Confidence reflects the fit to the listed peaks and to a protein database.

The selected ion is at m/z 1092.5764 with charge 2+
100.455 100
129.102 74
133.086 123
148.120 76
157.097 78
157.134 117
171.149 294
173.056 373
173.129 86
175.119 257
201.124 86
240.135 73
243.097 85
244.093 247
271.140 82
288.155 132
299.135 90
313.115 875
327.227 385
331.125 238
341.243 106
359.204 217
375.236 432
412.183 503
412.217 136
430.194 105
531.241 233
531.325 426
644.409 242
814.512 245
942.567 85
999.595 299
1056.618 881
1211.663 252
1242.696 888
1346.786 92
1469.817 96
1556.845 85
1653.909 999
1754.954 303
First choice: [+43.0058]-EASVTPSNLWGGQGLLGVSIR (very likely)
Modifications: carbamylation on the N-terminus
Elemental formula: C95H154N28O31
Calculated monoisotopic mass: 2183.1335 Da
Precursor mass error: +2.2 ppm
Share of listed intensity explained: 81%
Backbone bonds with an ion: 16 of 20
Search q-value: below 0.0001
Organism: Mus musculus
Matched peaks: 175.119 (y1), 375.236 (y3), 531.325 (y5), 644.409 (y6), 814.512 (y8), 942.567 (y9), 999.595 (y10), 1056.618 (y11), 1242.696 (y12), 1469.817 (y14), 1556.845 (y15), 1653.909 (y16), 1754.954 (y17), 173.056 (b1), 244.093 (b2), 331.125 (b3), 430.194 (b4), 531.241 (b5), 313.115 (b3-H2O), 412.183 (b4-H2O), 129.102 (internal GV-CO), 157.097 (internal GV), 173.129 (internal VT-CO), 201.124 (internal VT), 288.155 (internal SVT), 299.135 (internal PSN), 412.217 (internal PSNL)

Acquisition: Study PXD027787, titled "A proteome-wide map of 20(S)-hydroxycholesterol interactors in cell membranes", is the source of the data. This one is from Mus musculus. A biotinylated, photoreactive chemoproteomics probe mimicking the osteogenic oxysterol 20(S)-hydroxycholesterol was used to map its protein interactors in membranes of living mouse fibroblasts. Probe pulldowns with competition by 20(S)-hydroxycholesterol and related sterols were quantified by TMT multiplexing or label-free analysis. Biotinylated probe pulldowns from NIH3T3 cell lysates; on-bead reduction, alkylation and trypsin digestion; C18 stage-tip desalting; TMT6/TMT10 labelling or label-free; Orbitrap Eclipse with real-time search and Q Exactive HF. Protease for the digest: trypsin. Fragmentation was done with HCD.